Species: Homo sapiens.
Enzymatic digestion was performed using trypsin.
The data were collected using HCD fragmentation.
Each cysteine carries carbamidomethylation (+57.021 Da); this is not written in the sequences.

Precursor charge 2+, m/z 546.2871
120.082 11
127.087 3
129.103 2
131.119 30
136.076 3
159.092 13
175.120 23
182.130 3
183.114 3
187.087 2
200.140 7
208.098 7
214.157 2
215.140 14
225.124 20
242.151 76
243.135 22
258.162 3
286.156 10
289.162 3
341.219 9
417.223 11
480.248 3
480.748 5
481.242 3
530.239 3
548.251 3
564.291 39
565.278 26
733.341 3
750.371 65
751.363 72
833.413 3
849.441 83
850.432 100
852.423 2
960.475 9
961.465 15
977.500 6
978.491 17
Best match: IQVWFQ(+0.98)NR, moderate, 70%; alternatively IQVWFQN(+0.98)R, very weak, 30%
Neutral mass: 1090.560 Da
Interpreted peaks (top candidate):
| m/z | ion |
|---|---|
| 120.082 | F immonium |
| 159.092 | W immonium |
| 175.120 | y1 |
| 214.157 | a2 |
| 225.124 | b2-NH3 |
| 242.151 | b2 |
| 258.162 | internal-VW-CO |
| 286.156 | internal-VW |
| 289.162 | y2 |
| 341.219 | b3 |
| 481.242 | y7-NH3^2 |
| 548.251 | y4-NH3 |
| 565.278 | y4 |
| 751.363 | y5 |
| 833.413 | y6-NH3 |
| 850.432 | y6 |
| 961.465 | y7-NH3 |
| 978.491 | y7 |